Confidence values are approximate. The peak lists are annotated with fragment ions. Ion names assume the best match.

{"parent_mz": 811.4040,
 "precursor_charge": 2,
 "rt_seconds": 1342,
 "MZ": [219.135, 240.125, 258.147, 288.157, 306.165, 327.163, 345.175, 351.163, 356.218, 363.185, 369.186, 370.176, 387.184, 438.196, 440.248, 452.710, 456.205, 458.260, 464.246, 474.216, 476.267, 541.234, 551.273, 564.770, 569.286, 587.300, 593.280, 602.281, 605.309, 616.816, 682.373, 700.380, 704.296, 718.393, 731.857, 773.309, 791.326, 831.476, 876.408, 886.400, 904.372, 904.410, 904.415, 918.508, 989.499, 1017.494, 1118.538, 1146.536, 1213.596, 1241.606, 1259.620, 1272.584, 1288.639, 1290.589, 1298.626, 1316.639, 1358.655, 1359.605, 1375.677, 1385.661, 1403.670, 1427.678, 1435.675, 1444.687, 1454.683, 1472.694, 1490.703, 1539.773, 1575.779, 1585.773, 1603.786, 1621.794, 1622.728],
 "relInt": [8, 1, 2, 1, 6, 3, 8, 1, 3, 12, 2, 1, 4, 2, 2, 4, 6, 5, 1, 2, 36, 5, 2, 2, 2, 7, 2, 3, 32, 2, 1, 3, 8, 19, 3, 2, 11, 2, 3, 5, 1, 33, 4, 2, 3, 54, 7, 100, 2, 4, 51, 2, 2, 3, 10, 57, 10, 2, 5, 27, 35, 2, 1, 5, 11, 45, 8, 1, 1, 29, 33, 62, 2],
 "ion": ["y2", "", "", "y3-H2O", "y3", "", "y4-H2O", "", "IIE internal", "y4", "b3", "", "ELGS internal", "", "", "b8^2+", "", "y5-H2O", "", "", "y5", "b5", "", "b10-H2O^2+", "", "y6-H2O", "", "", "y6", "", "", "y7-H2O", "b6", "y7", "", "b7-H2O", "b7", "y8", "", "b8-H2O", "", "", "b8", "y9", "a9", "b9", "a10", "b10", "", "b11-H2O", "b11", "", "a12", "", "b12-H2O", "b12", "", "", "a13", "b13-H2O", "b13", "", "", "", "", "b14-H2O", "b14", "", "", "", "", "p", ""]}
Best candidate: RPDGDYSIIELGSSL (prob. 99%)
PTMs: none; Chemical formula: C70H112N18O26; Calculated monoisotopic mass: 1620.7995 Da; Precursor mass error: -3.7 ppm; Bond coverage: 11 of 14; Source protein: Ribosome hibernation promoting factor (Amuc_0999, B2UQU2); Location: 183-197; Observed mass: 1620.793 Da; Residues whose order the peaks leave open: R1-D3, G4-D5

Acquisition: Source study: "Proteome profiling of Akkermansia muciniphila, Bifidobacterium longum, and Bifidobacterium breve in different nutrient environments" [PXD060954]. Organism of origin: Akkermansia muciniphila ATCC BAA-835. Sample conditions: strain: ATCC BAA-835; treatment: monoculture; medium: BHI base medium; material: cell pellet; time: 24 h. Digestion: trypsin. Instrument | timsTOF Pro.